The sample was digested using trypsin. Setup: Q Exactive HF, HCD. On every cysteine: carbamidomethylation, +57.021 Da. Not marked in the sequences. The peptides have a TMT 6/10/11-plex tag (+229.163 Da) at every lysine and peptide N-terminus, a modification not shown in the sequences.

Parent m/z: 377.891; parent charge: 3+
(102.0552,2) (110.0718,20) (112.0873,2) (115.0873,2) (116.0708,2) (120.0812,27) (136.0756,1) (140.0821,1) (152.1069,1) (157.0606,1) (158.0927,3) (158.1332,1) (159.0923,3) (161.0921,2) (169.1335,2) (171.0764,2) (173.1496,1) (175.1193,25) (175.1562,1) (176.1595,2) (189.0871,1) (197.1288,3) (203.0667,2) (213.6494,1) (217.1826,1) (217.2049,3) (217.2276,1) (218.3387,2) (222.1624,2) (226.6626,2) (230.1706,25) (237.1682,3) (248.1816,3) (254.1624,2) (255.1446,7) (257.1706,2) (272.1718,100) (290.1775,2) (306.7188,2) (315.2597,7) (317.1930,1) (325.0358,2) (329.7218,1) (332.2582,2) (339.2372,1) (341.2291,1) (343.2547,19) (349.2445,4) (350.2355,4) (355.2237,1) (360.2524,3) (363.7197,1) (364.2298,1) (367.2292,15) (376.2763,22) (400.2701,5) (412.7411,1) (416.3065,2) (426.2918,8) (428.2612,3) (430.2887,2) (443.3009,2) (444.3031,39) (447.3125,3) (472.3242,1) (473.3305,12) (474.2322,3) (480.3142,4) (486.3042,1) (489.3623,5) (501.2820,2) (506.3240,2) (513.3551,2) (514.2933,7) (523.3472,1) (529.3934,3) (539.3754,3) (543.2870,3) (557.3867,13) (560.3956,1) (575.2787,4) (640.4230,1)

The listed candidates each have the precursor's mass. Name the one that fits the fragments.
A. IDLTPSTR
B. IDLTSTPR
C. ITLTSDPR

ITLTSDPR, option C.

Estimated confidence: high
What each peak is:
mz,ion
112.0873,Imm-R-NH3
158.0927,y1-NH3
161.0921,internal TS-CO
171.0764,internal TS-H2O
175.1193,y1
189.0871,internal TS
203.0667,internal SD
230.1706,intact tag
254.1624,y2-H2O
255.1446,y2-NH3
272.1718,y2
315.2597,a1
343.2547,b1
416.3065,a2
426.2918,b2-H2O
444.3031,b2
474.2322,y4
529.3934,a3
539.3754,b3-H2O
557.3867,b3
575.2787,y5
640.4230,b4-H2O